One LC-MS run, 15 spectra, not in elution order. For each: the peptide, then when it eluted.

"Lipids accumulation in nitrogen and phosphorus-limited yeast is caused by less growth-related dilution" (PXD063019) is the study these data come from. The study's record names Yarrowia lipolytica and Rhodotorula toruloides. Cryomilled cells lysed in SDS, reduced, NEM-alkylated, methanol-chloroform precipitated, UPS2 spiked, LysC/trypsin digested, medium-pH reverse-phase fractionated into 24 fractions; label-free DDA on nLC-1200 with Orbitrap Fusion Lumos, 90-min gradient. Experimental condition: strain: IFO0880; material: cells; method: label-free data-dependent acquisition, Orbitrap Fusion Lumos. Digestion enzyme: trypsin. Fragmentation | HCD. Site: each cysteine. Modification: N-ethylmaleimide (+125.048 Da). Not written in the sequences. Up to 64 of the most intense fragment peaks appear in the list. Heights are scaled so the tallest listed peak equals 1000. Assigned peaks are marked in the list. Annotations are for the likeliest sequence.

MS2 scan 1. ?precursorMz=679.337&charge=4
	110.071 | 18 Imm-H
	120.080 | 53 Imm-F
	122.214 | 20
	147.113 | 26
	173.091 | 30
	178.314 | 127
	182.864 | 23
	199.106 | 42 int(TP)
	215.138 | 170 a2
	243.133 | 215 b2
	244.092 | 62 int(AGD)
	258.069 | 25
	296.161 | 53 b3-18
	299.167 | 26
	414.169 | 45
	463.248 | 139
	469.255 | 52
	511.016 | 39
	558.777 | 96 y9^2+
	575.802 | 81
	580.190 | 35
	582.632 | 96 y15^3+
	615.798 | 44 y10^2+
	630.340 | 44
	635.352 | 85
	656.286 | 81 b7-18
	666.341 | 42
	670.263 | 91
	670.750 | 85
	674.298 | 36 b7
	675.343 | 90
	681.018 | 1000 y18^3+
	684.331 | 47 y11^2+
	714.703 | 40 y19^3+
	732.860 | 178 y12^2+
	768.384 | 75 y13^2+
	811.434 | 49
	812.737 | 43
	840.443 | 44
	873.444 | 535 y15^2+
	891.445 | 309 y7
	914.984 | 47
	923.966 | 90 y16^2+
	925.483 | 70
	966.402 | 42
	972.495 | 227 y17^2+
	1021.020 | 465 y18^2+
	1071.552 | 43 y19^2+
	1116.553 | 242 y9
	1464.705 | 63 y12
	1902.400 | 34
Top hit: IEAGDSTPPTPLAPHNPQPSFHFTR (0.99)
Elution time: 56.4 minutes

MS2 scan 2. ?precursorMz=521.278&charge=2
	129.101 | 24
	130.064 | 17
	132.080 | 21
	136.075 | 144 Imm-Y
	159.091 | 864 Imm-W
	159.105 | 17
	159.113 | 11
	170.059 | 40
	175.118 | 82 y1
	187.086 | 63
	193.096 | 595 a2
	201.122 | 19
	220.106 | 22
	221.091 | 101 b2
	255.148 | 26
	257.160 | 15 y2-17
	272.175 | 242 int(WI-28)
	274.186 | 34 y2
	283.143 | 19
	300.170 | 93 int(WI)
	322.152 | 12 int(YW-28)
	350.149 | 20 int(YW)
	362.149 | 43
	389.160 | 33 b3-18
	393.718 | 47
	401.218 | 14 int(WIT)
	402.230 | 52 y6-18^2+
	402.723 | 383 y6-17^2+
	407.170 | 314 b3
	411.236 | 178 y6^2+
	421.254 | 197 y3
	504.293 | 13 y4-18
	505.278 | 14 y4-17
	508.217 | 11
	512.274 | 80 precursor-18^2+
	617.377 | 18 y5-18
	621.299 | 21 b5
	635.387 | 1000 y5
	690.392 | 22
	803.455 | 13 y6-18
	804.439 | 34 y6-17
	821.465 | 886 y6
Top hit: GYWITFVR (0.99)
Elution time: 73.7 minutes

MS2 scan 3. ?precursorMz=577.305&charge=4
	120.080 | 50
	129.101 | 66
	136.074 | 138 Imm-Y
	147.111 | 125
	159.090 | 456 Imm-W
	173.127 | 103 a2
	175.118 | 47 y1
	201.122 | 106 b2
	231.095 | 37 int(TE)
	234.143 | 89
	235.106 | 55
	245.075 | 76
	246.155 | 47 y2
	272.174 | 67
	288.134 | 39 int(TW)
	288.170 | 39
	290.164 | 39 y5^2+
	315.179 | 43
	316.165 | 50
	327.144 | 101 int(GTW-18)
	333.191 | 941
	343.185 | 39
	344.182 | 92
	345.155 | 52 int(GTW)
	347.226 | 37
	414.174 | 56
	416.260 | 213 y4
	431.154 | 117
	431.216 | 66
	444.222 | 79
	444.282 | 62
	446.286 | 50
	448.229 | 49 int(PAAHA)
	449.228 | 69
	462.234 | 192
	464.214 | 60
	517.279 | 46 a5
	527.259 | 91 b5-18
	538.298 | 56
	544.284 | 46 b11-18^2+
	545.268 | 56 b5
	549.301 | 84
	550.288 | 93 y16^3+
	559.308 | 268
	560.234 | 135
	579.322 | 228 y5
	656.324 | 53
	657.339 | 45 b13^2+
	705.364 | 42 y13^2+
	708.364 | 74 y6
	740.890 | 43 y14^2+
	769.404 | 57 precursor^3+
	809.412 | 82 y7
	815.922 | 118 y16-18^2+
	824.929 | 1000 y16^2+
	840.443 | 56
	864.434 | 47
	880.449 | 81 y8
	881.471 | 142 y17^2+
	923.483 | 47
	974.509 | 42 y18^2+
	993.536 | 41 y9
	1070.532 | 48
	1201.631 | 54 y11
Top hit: LSGTWIPAAHAHALATEYGIAR (0.99)
Elution time: 63.3 minutes

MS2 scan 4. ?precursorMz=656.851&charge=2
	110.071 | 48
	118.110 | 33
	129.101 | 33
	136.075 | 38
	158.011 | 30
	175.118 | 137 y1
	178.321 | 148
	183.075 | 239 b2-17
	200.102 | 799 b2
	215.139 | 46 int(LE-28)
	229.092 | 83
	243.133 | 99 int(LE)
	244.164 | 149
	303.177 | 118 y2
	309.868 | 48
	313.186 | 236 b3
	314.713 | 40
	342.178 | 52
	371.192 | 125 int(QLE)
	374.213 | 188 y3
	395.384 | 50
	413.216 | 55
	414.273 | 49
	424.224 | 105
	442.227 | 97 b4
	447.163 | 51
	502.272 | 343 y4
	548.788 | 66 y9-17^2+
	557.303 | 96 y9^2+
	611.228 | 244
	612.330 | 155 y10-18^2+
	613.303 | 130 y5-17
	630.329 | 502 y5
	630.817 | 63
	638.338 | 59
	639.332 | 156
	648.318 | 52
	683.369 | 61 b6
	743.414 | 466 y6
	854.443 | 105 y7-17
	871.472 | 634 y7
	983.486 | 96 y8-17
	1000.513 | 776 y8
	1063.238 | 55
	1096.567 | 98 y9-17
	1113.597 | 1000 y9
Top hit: AQLEQLQQAQR (0.99)
Elution time: 31.8 minutes

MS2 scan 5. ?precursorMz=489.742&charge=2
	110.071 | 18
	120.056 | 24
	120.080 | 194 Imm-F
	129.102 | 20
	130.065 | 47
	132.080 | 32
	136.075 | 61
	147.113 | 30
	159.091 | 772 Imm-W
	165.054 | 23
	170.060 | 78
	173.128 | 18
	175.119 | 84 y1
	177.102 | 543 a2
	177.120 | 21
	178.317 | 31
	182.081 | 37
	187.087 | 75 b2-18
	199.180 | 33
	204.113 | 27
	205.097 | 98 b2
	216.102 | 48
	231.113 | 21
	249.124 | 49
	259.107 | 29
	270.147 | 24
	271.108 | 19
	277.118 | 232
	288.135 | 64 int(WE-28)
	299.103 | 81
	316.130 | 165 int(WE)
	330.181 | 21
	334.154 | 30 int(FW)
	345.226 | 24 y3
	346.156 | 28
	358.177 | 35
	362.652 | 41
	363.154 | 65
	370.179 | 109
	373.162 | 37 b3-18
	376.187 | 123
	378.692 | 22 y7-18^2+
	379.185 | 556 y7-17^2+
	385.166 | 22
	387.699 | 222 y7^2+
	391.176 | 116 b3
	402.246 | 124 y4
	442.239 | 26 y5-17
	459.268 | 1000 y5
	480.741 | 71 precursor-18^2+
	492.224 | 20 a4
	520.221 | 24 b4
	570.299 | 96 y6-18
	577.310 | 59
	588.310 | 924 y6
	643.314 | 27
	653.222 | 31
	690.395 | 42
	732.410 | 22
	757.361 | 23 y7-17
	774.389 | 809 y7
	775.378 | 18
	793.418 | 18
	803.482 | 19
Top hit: GFWEGGGLR (0.99)
Elution time: 53.4 minutes

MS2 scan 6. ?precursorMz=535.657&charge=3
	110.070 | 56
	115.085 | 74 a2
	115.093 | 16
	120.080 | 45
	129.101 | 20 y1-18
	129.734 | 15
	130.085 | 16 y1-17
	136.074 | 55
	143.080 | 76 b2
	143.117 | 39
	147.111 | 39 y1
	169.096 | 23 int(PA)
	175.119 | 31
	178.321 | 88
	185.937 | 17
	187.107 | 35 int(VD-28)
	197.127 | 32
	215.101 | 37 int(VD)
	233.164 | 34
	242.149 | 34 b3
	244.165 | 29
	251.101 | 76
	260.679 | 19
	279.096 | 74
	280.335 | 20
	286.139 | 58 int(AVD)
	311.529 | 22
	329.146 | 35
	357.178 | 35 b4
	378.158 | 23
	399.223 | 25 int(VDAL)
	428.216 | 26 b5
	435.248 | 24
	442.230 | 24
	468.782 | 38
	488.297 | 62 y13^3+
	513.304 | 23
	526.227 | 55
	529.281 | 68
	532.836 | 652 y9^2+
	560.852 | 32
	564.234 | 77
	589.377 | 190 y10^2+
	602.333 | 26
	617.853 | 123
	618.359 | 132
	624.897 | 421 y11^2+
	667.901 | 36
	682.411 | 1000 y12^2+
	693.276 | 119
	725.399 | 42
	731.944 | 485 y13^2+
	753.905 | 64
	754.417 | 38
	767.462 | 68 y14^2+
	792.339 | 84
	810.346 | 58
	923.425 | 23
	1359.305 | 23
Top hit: AAVDALPNRPAILRK (0.99)
Elution time: 43.4 minutes

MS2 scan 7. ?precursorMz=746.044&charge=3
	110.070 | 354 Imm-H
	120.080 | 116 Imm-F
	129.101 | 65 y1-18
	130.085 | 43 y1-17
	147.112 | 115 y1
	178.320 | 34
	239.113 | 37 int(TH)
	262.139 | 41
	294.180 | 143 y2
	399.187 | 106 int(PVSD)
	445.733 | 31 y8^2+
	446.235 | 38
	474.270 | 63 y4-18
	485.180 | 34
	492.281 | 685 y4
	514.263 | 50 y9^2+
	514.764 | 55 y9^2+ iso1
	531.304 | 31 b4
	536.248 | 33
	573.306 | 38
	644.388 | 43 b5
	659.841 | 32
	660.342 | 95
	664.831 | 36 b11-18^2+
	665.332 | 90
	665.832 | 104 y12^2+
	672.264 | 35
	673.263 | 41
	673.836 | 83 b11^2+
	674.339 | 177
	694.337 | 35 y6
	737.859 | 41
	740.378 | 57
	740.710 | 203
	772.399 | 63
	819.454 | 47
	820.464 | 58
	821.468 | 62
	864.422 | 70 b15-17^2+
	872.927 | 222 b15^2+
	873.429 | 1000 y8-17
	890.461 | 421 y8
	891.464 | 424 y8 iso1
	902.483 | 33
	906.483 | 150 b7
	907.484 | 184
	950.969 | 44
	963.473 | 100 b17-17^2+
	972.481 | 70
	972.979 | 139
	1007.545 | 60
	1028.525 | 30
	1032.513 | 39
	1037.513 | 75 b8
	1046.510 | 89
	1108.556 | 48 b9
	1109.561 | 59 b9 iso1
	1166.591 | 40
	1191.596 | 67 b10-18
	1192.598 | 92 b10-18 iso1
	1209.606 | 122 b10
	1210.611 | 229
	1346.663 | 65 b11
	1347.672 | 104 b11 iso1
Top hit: RNFLLFDMATHPVSDPTFK (0.99)
Elution time: 77.7 minutes

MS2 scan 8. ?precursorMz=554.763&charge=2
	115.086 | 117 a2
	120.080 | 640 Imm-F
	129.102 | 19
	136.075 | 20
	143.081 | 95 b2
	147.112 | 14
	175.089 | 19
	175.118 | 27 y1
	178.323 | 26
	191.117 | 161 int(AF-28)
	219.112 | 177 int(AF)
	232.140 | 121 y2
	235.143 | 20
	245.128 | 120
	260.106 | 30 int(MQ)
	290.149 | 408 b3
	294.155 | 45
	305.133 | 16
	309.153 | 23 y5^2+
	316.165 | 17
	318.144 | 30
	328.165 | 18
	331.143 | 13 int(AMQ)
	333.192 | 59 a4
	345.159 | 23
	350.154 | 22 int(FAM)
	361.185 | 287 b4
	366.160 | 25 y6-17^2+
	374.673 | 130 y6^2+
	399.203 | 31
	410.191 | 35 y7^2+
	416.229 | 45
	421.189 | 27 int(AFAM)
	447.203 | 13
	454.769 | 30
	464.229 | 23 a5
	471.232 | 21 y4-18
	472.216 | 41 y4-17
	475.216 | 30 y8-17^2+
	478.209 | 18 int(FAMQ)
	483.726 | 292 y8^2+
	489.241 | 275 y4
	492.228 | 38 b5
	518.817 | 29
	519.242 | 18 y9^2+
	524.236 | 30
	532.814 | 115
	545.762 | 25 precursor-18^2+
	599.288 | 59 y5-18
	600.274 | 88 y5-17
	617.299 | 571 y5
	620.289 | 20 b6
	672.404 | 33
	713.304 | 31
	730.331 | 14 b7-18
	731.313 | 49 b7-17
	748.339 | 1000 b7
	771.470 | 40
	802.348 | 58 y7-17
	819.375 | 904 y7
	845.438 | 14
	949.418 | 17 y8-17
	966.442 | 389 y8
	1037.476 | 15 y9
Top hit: AAFAMQQEGR (0.99)
Elution time: 31.1 minutes

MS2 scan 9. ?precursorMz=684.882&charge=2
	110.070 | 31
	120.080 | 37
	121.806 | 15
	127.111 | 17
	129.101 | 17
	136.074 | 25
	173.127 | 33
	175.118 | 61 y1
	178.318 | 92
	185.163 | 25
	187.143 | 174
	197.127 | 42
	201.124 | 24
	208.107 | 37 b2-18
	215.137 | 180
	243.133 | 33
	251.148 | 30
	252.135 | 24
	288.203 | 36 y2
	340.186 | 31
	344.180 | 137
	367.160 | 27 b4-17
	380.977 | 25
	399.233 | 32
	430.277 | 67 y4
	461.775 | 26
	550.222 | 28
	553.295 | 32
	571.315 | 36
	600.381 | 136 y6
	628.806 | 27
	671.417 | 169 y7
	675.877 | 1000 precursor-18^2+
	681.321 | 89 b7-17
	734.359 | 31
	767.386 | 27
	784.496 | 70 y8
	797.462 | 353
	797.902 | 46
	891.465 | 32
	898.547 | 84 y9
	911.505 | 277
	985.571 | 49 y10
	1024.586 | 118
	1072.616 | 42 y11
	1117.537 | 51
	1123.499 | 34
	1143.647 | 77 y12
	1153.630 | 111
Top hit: QPASSNLAGLAALR (0.99)
Looks chimeric with: TLEINPNNAIIR [z=2] - 215.137 is b2; 344.180 is b3; 797.462 is y7; 911.505 is y8; 1024.586 is y9; 1153.630 is y10
Elution time: 60.0 minutes

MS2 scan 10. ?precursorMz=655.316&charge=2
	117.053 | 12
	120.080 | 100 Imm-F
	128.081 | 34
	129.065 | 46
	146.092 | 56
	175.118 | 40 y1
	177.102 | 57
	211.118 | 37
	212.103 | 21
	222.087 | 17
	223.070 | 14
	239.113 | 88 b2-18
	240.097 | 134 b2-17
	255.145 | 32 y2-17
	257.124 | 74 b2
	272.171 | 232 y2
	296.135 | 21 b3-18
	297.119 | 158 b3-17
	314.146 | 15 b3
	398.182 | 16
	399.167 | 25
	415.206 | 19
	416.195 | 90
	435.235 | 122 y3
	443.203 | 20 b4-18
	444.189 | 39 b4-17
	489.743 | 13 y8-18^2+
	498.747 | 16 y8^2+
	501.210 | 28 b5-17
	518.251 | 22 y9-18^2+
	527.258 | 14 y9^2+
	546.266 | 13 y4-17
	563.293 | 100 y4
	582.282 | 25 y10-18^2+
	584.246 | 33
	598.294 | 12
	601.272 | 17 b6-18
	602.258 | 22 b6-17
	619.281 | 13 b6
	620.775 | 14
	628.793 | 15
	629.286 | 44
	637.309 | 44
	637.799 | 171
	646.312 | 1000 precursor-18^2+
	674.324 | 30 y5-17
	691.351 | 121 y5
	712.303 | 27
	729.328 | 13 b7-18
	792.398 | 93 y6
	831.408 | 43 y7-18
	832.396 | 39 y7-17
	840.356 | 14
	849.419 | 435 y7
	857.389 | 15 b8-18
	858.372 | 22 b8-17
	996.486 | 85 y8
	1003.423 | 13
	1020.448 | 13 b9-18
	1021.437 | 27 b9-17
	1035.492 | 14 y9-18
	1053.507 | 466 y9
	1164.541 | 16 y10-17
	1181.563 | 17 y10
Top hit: QQGFGTQQYPR (0.99)
Elution time: 30.7 minutes

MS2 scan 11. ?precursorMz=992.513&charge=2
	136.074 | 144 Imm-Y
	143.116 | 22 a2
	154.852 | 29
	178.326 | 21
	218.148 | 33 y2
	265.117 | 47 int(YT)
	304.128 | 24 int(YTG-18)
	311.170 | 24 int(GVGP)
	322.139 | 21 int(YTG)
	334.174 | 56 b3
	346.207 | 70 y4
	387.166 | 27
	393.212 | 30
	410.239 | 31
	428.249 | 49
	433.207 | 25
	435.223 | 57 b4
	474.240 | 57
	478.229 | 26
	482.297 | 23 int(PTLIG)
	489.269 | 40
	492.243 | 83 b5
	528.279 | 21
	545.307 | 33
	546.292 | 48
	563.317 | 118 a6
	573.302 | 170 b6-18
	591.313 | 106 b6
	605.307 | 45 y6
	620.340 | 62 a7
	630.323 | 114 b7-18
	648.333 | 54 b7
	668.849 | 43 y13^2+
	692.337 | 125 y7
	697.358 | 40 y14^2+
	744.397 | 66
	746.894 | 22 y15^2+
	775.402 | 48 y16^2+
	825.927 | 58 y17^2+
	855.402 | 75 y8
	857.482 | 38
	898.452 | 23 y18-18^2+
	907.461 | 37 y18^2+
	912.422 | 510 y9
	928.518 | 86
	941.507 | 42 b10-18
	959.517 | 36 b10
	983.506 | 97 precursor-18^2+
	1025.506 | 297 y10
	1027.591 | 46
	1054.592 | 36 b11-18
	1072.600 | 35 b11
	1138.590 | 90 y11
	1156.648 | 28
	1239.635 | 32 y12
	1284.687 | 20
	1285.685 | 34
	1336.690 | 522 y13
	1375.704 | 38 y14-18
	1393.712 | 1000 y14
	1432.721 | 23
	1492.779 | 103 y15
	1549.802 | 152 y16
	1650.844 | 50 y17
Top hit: GLYTGVGPTLIGYSMQGAAK (0.99)
Looks chimeric with: EQFFM(ox)EQVALGEQLAAR [z=2] - 744.397 is y7; 857.482 is y8; 928.518 is y9; 1027.591 is y10; 1284.687 is y12
Elution time: 76.4 minutes

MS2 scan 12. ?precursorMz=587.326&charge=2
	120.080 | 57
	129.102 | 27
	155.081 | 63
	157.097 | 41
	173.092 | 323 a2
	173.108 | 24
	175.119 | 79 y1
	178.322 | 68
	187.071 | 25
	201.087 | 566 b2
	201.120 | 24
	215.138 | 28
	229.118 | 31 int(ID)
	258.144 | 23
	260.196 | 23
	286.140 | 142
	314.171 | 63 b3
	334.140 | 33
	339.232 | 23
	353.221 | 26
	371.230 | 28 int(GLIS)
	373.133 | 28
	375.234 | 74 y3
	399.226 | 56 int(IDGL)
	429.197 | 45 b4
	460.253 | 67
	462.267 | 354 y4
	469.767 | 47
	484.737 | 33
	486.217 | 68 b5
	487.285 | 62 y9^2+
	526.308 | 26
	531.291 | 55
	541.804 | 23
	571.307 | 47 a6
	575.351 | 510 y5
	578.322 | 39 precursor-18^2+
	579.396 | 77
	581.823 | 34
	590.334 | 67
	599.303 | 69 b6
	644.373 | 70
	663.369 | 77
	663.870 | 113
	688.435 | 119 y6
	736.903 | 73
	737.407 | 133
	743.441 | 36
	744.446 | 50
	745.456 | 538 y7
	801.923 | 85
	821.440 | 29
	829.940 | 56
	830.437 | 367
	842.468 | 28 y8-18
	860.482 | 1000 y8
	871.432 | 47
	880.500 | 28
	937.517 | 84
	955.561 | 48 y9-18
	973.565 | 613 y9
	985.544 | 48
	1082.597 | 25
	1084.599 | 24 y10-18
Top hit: AEIDGLISSLR (0.99)
Looks chimeric with: VGEFFQIGHVIAPSTR [z=3] - 157.097 is b2; 286.140 is b3; 460.253 is y4; 531.291 is y5; 644.373 is y6; 743.441 is y7; 880.500 is y8; 937.517 is y9
Elution time: 71.5 minutes

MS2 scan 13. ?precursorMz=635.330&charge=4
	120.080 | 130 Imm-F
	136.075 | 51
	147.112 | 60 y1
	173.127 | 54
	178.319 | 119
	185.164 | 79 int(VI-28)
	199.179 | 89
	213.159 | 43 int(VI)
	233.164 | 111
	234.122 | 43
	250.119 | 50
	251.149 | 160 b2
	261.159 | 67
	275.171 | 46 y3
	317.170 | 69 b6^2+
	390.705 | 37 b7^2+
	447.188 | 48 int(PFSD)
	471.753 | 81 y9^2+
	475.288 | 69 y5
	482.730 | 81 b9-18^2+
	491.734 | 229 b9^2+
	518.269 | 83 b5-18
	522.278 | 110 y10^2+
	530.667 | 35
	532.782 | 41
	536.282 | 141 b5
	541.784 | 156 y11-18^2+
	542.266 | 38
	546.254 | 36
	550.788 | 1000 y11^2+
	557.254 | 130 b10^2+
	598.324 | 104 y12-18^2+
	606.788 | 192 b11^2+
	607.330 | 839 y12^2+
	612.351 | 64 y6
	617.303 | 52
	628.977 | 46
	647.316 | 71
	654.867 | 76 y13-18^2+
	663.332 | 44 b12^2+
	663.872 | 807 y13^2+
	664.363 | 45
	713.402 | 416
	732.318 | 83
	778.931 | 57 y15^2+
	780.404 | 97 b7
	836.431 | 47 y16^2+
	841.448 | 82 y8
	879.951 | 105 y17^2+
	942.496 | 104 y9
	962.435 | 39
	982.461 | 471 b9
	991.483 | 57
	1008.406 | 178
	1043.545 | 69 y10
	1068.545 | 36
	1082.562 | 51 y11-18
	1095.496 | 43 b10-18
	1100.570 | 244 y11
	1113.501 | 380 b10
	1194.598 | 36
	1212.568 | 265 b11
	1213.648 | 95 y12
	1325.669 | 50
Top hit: LHPSTPFSDMVILGTTQTHSLGAK (0.99)
Elution time: 71.8 minutes

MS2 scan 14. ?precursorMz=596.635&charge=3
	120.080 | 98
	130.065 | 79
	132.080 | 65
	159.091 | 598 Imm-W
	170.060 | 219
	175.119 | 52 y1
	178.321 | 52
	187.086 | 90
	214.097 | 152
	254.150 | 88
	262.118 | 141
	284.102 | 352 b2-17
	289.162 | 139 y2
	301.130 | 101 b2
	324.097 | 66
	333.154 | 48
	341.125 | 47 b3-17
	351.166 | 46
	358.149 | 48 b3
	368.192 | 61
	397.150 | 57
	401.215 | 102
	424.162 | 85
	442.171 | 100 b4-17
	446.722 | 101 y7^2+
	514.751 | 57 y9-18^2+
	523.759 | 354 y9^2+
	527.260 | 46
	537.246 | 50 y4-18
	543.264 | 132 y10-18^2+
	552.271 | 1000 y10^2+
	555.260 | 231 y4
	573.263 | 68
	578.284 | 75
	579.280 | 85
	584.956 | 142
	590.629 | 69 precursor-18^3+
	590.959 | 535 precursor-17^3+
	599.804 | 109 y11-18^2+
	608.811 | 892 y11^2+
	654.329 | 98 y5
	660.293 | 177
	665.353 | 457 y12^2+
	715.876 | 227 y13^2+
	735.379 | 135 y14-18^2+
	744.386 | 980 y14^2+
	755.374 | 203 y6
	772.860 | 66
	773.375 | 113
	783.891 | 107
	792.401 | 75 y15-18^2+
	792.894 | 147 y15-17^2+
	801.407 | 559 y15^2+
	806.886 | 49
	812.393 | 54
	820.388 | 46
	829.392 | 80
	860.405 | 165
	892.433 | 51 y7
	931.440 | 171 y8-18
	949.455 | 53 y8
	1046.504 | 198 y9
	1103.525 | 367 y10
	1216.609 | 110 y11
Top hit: WNGTIIGPGHTVHENR (0.99)
Elution time: 36.7 minutes

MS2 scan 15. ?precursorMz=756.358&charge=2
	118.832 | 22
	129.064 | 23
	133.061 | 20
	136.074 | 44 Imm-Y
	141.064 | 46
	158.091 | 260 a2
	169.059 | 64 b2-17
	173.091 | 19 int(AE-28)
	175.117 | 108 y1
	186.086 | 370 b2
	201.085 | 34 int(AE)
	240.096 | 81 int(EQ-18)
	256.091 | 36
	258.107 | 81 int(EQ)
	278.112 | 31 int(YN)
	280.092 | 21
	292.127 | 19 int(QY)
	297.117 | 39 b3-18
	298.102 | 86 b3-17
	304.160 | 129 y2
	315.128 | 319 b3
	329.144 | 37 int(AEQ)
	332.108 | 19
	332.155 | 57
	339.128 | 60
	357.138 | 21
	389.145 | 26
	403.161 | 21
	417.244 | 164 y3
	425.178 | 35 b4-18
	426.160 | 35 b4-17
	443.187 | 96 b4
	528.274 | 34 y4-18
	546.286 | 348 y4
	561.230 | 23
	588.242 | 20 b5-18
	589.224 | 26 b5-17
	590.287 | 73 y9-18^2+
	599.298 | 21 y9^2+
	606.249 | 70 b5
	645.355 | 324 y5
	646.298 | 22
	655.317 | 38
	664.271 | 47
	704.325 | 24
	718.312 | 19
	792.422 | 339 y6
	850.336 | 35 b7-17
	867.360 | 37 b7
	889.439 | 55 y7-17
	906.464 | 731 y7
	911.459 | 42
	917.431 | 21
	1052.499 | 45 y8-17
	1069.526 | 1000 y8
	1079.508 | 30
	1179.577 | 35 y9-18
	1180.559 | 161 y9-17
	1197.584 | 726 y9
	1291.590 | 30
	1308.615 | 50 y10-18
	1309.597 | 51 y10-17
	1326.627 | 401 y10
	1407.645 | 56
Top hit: NAEQYNFVEIER (0.99)
Elution time: 55.6 minutes